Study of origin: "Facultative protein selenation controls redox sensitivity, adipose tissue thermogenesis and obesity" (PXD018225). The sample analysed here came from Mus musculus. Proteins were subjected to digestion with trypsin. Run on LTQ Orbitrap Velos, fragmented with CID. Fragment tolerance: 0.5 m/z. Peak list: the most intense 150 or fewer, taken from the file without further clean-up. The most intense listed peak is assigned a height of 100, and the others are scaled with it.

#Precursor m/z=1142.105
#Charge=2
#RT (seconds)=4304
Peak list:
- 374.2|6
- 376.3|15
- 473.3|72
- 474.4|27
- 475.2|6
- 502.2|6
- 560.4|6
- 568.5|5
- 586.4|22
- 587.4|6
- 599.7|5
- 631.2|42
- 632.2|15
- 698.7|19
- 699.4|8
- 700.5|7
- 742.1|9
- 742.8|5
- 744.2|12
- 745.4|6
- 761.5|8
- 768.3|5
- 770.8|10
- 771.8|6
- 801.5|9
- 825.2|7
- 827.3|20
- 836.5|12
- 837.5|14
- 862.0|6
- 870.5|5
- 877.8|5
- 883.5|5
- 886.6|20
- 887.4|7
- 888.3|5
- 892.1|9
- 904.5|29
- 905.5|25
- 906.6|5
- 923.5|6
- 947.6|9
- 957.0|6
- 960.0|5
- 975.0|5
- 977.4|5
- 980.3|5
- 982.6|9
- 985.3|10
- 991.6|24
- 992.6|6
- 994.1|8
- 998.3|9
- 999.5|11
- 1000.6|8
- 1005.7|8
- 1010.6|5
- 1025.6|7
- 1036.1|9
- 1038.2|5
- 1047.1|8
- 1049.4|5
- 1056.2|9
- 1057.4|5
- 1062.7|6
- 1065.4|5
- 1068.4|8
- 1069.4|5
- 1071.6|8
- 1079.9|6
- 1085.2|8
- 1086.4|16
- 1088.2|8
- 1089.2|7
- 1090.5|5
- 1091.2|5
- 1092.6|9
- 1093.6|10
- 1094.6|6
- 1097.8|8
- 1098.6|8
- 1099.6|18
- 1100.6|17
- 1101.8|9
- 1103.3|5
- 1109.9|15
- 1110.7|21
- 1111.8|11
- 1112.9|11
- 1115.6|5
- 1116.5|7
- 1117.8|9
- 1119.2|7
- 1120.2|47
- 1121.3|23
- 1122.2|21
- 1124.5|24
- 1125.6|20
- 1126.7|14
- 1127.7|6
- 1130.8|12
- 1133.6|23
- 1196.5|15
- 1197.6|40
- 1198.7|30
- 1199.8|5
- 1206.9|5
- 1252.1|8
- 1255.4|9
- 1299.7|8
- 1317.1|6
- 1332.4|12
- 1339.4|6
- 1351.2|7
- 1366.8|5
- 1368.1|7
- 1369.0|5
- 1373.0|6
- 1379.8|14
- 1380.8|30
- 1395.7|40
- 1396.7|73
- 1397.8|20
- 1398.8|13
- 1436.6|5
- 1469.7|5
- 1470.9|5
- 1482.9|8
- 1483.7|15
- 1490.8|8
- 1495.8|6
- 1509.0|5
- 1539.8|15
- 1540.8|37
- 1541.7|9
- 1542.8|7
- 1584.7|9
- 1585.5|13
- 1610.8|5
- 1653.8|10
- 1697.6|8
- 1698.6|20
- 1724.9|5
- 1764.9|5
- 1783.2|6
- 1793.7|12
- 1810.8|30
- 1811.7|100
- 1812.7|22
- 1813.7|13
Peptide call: (+42.01)-MEAQELGSPTPTYHLLPK(+229.16) (secure, 99%)
Molecular formula: C100[13C]4H164N23[15N]O31S | Theoretical neutral mass: 2282.1820 Da | Matched intensity: 28% | Cleavages seen: 14 of 17 | From protein: Y+L amino acid transporter 2 (Slc7a6, Q8BGK6) | Protein's organism: Mus musculus | Observed mass: 2282.195 Da | Order not fixed by the main ion series: M1-A3, P11-T12
Explained peaks: 376.3 (y1 +K(+229.16)), 473.3 (y2 +P), 586.4 (y3 +L), 699.4 (y4 +L), 836.5 (y5 +H), 999.5 (y6 +Y), 1197.6 (y8 +PT), 1395.7 (y10 +PT), 1482.9 (y11 +S), 742.1 (y11 2+), 1539.8 (y12 +G), 827.3 (y13 2+ +L), 374.2 (b3 +(+42.01)-MEA), 502.2 (b4 +Q), 631.2 (b5 +E), 744.2 (b6 +L), 801.5 (b7 +G), 985.3 (b9 +SP), 1086.4 (b10 +T), 1584.7 (b14), 1697.6 (b15 +L), 1810.8 (b16 +L), 1764.9 (y14-NH3), 1068.4 (b10-H2O), 1793.7 (b16-NH3), 474.4 (y2 isotope), 587.4 (y3 isotope), 632.2 (b5 isotope), 1000.6 (y6 isotope), 1198.7 (y8 isotope)